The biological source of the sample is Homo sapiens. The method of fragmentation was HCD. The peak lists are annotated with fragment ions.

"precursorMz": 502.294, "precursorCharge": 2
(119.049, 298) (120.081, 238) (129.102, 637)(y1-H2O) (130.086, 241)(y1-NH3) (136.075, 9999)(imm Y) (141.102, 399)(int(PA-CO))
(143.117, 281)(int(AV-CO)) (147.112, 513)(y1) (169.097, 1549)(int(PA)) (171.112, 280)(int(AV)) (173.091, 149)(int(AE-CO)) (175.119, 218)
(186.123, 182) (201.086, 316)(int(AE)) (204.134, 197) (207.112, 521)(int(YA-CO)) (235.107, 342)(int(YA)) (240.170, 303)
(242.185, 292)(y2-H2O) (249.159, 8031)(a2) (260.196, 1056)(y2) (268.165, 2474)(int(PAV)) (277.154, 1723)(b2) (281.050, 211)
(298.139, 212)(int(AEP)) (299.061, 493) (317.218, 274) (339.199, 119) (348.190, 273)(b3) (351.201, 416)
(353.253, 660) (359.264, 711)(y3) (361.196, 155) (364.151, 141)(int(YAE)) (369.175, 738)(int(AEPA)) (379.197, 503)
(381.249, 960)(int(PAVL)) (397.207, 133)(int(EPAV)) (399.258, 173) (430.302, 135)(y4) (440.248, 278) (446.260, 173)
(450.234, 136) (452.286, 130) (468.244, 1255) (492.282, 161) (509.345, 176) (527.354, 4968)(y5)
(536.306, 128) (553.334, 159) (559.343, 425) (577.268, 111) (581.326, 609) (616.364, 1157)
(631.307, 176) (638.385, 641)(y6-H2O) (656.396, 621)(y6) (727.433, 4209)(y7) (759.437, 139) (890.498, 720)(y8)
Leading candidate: LYAEPAVLK (0.99)
Formula: C48H78N10O13
Share of listed intensity explained: 82%
Bond coverage: 8 of 8
Protein match: Ribose-phosphate pyrophosphokinase 1 (PRPS1, P60891)
Position in protein: 145-153
Taxon: Homo sapiens
Observed mass: 1002.573 Da